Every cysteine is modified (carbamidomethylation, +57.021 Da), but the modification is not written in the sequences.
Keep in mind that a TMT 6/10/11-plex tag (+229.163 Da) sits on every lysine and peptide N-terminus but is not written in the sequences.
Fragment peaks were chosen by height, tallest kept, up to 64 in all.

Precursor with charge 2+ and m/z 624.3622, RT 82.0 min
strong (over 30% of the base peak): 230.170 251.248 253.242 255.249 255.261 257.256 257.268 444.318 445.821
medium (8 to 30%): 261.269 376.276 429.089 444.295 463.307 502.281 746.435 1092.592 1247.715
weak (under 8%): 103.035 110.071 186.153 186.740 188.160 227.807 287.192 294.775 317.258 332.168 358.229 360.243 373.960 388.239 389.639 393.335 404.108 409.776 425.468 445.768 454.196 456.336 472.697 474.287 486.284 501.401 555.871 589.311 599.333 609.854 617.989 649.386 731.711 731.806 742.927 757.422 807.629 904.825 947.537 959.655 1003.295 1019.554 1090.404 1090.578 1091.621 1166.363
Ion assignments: y1 +K 376.276, y2 +S 463.307, y3 +W 649.386, y4 +P 746.435, b1 +G 287.192, b2 +T 388.239, b3 +N 502.281, b4 +P 599.333, a2 360.243, a3 474.287, p 1247.715, whole tag 230.170
Likeliest peptide: GTNPWSK
Match confidence: 90%
PTMs: only the fixed ones | Monoisotopic mass: 1246.7076 Da | Cleavages seen: 6 of 6

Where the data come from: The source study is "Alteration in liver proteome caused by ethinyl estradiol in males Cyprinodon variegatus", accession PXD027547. This sample is of Cyprinodon variegatus origin. Experimental condition: run type: fraction series; material: liver; sex: male; TMT mix: 5 ethinyl estradiol 100 ng/L pools and 5 solvent control (DMSO) pools; time: 7 days exposure. Protease used: trypsin. Spectra were acquired on LTQ Orbitrap Elite.